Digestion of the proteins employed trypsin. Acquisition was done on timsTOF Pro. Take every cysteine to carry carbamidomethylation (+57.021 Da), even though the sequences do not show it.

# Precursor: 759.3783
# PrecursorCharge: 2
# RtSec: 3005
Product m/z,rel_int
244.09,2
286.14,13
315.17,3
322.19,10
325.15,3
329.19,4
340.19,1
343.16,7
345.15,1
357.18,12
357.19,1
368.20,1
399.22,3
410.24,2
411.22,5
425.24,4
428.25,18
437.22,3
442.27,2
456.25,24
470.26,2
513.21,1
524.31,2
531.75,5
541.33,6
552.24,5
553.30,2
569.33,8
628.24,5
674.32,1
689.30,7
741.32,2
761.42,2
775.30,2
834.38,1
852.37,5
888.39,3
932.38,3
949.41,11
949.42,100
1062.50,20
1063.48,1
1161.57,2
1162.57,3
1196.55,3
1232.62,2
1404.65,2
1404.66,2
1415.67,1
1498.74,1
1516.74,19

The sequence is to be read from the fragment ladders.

Precursor record: m/z 759.3783 | charge 2+ | neutral mass 1516.742 Da.

Stepping through the y ions from the C-terminus, beginning from water plus a proton (19.018):
y2 322.19: +303.17 = a gap that fits F + R (order open)
y3 437.22: +115.03 = D
y4 552.24: +115.02 = D
y5 689.30: +137.06 = H
y6 852.37: +163.07 = Y
y7 949.42: +97.05 = P
y8 1062.50: +113.08 = L/I
y9 1161.57: +99.07 = V
y10 1232.62: +71.05 = A
y12 1404.65: +172.03 = a gap that fits D + G (order open)
Remainder from the last y ion to MH+: 113.10 = L/I

Starting from a proton (1.007), the b series reads from the N-terminus:
b ion 286.14: +285.13 = a gap that fits E + R, or V + W (order open)
b ion 357.18: +71.04 = A
b ion 456.25: +99.07 = V
b ion 569.33: +113.08 = L/I
b ion 1196.55: +627.22 = unidentified residues
MH+ - H2O - last b ion: 303.19 = a gap that fits F + R (order open)

So far the sequence reads L<172.03>AVLPYHDD<303.17>, with masses in place of the unread parts. L is written for L/I.

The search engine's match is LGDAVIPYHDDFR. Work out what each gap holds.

GD accounts for the 172.03 gap (calc. 172.048).
FR accounts for the 303.17 gap (calc. 303.170).
Calculated mass 1516.731 Da; observed 1516.742 Da.

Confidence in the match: 99%
Assigned peaks: 322.19 is y(2) | 437.22 is y(3) | 552.24 is y(4) | 689.30 is y(5) | 852.37 is y(6) | 949.42 is y(7) | 1062.50 is y(8) | 531.75 is y(8)++ | 1161.57 is y(9) | 1232.62 is y(10) | 674.32 is y(11)++ | 1404.65 is y(12) | 286.14 is b(3) | 357.18 is b(4) | 456.25 is b(5) | 569.33 is b(6) | 1196.55 is b(11) | 932.38 is y(7)-NH3 | 428.25 is a(5) | 541.33 is a(6) | 244.09 is int GDA | 343.16 is int GDAV | 399.22 is int DAVI | 513.21 is int PYHD | 628.24 is int PYHDD | 775.30 is int PYHDDF | 1162.57 is y(9) isotope